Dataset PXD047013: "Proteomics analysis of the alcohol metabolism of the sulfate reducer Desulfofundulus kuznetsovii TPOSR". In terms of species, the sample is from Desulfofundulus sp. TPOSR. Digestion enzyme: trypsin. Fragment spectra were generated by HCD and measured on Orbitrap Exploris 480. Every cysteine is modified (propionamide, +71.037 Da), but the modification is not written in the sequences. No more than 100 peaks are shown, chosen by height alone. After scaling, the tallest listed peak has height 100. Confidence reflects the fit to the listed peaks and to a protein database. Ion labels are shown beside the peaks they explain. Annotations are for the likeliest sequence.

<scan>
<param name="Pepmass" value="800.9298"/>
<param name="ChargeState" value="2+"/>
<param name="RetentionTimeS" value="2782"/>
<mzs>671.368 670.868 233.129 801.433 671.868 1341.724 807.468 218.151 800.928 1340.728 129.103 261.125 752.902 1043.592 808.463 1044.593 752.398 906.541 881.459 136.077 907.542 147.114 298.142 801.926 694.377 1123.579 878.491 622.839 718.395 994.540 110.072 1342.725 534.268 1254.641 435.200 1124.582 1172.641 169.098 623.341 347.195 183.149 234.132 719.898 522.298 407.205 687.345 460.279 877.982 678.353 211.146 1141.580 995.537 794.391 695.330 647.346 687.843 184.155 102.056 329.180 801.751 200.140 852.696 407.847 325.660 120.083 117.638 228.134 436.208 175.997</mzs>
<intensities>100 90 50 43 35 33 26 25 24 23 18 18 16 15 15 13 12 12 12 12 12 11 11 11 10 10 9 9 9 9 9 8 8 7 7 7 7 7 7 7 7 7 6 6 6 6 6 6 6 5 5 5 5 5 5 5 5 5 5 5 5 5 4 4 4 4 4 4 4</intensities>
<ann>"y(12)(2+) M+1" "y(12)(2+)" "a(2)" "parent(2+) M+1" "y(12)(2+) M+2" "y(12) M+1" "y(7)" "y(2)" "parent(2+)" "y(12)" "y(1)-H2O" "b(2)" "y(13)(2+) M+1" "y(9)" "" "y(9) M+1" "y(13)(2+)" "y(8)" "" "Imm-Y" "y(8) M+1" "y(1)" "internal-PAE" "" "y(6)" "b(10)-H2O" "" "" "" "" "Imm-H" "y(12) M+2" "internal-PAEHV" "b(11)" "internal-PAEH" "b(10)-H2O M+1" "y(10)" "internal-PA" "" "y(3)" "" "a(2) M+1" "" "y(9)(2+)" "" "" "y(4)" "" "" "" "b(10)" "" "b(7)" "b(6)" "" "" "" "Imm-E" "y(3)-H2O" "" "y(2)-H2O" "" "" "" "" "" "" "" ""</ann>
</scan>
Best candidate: PYPAEHVLAYLEAK (99%)
PTMs: none | Molecular formula: C76H113N17O21 | Theoretical neutral mass: 1599.8297 Da | Explained intensity: 80% | Cleavages seen: 11 of 13 | Source protein: NADH-FMN oxidoreductase RutF, flavin reductase (DIM6/NTAB) family (SAMN02745219_01641, A0A1M6G5Z1) | Protein positions: 103-116 | Termini: one end was not made by the enzyme | Stretches of unproven order: P3-A4, A9-Y10